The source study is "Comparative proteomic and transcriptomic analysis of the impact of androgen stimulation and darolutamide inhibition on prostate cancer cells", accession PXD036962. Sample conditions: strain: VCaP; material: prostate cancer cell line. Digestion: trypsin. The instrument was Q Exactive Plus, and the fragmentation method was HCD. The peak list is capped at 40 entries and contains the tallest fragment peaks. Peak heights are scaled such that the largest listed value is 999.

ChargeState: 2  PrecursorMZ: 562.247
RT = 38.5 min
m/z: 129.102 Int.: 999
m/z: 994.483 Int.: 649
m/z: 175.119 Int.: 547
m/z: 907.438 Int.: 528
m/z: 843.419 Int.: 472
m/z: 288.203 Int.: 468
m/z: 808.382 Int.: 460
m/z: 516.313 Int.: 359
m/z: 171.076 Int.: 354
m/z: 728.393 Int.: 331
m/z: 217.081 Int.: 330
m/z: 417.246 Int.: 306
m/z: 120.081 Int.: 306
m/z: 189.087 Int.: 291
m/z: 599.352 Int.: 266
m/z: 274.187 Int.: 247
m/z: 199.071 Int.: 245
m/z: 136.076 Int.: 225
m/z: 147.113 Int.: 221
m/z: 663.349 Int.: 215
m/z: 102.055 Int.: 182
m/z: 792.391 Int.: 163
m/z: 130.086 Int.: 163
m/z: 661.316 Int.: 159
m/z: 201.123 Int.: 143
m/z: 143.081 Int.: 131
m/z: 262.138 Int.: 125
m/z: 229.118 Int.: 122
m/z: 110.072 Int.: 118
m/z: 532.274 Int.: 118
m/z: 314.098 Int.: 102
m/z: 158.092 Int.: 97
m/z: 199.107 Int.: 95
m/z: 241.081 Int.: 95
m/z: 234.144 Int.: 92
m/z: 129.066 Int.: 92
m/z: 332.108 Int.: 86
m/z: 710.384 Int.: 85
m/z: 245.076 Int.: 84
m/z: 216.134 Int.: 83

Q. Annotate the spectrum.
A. y1 (175.119), y7-CH4SO (843.419), y2 (288.203), y4 (516.313), y6-CH4SO (728.393), b2 (217.081), y3 (417.246), a2 (189.087), y5-CH4SO (599.352), b2-H2O (199.071), y5 (663.349), imm E (102.055), y6 (792.391), b3-H2O (314.098), y1-NH3 (158.092), b3 (332.108)

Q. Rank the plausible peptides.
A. N[Deamidated]TDEM[Oxidation]VELR - firm, 99%

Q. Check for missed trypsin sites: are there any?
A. It has none.

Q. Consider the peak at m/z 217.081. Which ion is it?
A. Ion: b2. m/z: 217.081. Corresponds to the first 2 residues (NT), charge 1+.